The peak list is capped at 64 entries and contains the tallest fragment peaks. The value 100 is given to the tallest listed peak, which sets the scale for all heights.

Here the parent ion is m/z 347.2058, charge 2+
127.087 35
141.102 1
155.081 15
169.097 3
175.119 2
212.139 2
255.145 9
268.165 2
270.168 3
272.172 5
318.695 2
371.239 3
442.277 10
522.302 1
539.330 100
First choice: GPPAVPR
Match confidence: confident, 99%
Modified residues: none; Calculated monoisotopic mass: 692.3970 Da; Precursor error: +0.1 ppm; Intensity explained: 99%; Source protein: Vacuolar protein sorting-associated protein 37D (VPS37D, Q86XT2); Position in protein: 206-212; Taxon: Homo sapiens; Neutral mass: 692.397 Da
Peak annotations:
175.119  y(1)
272.172  y(2)
371.239  y(3)
442.277  y(4)
539.330  y(5)
270.168  y(5)^2
318.695  y(6)^2
155.081  b(2)
255.145  y(2)-NH3
522.302  y(5)-NH3
127.087  a(2)
141.102  internal-PA-CO
169.097  internal-PA
268.165  internal-PAV

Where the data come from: Species: Homo sapiens. Digestion was done with trypsin. MS/MS fragmentation: HCD.